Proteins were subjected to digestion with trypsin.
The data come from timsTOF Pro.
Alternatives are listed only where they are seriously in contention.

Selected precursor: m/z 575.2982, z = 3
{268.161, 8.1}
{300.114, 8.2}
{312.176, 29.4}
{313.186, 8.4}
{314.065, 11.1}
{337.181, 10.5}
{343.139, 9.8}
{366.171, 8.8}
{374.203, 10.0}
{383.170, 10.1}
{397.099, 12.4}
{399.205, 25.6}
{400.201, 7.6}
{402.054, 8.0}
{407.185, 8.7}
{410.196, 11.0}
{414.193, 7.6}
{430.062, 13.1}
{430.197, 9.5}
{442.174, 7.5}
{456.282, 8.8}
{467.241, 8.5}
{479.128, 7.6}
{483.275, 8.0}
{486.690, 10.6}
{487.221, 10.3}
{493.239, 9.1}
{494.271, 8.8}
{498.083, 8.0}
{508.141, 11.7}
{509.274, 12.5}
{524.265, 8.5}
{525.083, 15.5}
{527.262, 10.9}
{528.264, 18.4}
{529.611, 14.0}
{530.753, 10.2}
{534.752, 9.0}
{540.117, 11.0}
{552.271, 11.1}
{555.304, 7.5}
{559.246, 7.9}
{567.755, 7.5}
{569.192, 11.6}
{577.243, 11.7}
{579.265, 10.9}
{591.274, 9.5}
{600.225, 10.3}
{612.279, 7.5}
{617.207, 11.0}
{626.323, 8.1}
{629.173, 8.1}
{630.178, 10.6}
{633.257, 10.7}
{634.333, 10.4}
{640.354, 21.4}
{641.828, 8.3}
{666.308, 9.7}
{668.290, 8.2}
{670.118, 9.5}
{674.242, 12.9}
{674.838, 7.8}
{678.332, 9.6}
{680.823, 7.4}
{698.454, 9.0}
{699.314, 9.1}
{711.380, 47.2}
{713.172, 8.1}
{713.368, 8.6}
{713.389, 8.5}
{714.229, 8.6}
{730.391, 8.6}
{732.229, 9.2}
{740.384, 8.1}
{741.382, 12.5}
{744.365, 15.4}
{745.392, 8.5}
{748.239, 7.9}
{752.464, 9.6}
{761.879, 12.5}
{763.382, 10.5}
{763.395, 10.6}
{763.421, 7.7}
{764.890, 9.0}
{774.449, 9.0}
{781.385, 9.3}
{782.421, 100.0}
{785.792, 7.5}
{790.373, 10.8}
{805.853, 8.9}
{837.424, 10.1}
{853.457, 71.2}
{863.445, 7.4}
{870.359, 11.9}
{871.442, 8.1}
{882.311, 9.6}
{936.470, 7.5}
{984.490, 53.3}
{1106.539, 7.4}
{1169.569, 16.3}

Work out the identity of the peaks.
312.176 y2 +HR | 399.205 y3 +S | 527.262 y4 +Q | 640.354 y5 +L | 711.380 y6 +A | 782.421 y7 +A | 853.457 y8 +A | 984.490 y9 +M | 1169.569 y11 +GQ | 641.828 y12++ +L | 313.186 b3 +AQI | 555.304 b5 +EL | 740.384 b7 +GQ | 871.442 b8 +M

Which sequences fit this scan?
AQIELGQMAAALQSHR
Confidence: near certain, 99%

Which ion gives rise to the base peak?
Ion: y7. m/z: 782.421. Corresponds to the last 7 residues (AALQSHR), charge 1+.